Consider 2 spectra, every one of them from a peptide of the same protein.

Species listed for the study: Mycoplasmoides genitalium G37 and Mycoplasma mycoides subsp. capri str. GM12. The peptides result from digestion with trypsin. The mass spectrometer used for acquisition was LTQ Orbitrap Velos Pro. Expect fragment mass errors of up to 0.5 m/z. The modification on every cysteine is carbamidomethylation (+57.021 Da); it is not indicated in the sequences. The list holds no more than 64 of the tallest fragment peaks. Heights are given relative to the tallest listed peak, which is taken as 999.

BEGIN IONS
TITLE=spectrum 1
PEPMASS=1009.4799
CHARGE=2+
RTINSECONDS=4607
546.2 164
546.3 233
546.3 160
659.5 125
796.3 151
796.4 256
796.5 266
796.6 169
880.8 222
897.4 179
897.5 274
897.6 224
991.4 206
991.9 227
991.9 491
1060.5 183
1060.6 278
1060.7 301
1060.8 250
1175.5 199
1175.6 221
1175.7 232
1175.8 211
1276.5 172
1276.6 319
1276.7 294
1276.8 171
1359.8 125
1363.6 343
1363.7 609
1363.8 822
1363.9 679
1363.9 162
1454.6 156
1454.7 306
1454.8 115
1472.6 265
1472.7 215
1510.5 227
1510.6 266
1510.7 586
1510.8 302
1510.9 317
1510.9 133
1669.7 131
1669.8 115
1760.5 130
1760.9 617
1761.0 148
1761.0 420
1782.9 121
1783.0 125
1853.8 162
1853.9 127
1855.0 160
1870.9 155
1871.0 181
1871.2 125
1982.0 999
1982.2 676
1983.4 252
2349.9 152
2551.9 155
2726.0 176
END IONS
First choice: EQSYFSTDYTHLSQIAK 99%
Fragment matches: y5 546.3, y6 659.5, y7 796.5, y15^2 880.8, y8 897.5, y9 1060.7, y10 1175.7, y11 1276.6, b11 1359.8, y12 1363.8, b12-18 1454.7, b12 1472.6, y13 1510.7, b14-18 1669.7, y15 1760.9, b15-18 1782.9, b16-18 1853.8, y16-18 1871.0

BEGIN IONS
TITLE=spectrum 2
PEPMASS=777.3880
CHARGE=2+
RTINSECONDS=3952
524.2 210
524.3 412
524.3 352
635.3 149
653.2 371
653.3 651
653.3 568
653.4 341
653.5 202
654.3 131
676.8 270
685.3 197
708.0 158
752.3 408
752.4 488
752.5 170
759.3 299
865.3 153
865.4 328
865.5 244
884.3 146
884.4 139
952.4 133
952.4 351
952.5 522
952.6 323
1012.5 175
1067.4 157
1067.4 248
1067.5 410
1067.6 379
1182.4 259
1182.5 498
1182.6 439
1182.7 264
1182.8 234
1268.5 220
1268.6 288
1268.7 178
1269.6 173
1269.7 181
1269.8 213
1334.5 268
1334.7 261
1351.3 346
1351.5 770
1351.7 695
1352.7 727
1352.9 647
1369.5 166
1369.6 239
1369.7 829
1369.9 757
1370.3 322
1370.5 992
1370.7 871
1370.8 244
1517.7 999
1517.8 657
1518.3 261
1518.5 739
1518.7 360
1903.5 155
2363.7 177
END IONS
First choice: IATSNDSLVEFTEK 99%
Fragment matches: y4 524.3, y5-18 or y11^2 635.3, y5 653.3, y12^2 685.3, y6 752.4, y7 865.4, b9-17 884.3, y8 952.5, b10-18 1012.5, y9 1067.5, y11 1268.6, y12 1369.7

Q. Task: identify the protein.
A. Metallo-beta-lactamase superfamily protein (TS59_0332, A0AAE2EJF7, Mycoplasma mycoides).

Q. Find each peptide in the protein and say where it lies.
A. EQSYFSTDYTHLSQIAK (167-183), IATSNDSLVEFTEK (306-319).

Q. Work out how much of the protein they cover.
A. Of 583 residues, they cover 31 (5%).